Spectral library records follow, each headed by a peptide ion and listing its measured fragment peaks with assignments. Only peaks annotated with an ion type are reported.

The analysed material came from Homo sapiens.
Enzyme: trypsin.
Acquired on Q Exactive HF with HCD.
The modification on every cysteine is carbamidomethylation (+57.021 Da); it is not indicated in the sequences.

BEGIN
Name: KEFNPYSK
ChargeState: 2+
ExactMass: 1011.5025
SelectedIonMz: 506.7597
       m/e  Abundance        Ion
================================
   120.081          3      imm F
   129.102        100     y1-H2O
   130.086          6     y1-NH3
   136.076          6      imm Y
   147.113          9         y1
   216.134          3     y2-H2O
   234.145          7         y2
   240.134          5     b2-H2O
   494.262          9         y4
   498.246          4   p-NH3 2+
   502.228          4     b4-NH3
   519.257          2         b4
   608.303          2         y5
   755.379          6         y6
   866.405          2         b7
   884.413          8         y7
END
Confidence: 99%

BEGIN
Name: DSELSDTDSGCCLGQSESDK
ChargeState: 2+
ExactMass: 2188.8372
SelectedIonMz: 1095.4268
       m/e  Abundance        Ion
================================
   129.102          8     y1-H2O
   130.086          7     y1-NH3
   147.113         15         y1
   175.071          9         a2
   185.056         21     b2-H2O
   199.071         11 internal SE-H2O
   201.123          5 internal LS
   203.066         30         b2
   215.139          5 internal EL-CO
   217.082         13 internal SE
   243.134          9 internal EL
   262.140         15         y2
   304.114         11         a3
   312.155          6 internal SEL-H2O
   314.098        100     b3-H2O
   316.150          4 internal LSD
   330.166          7 internal SEL
   332.108         99         b3
   349.171         38         y3
   417.197         10         a4
   419.140         13 internal SDTD
   427.182         12     b4-H2O
   445.192         27         b4
   460.204          6     y4-H2O
   478.215         20         y4
   514.214         14     b5-H2O
   532.225         18         b5
   547.235          5     y5-H2O
   565.246         67         y5
   629.242          6     b6-H2O
   647.250          4         b6
   675.289          4     y6-H2O
   676.282          7     y6-NH3
   693.303         13         y6
   730.288          9     b7-H2O
   733.305          5     y7-NH3
   748.298          9         b7
   750.326         93         y7
   845.312          4     b8-H2O
   863.409         24         y8
  1023.441         30         y9
  1183.469         15        y10
  1240.492         36        y11
  1327.526         41        y12
  1442.551         26        y13
  1543.599         23        y14
  1640.604          4    y15-H2O
  1641.622          5 y15-H2O 13C
  1658.627         21        y15
  1727.649          6    y16-H2O
  1728.638          8    y16-NH3
  1745.657         31        y16
END
Confidence: 99%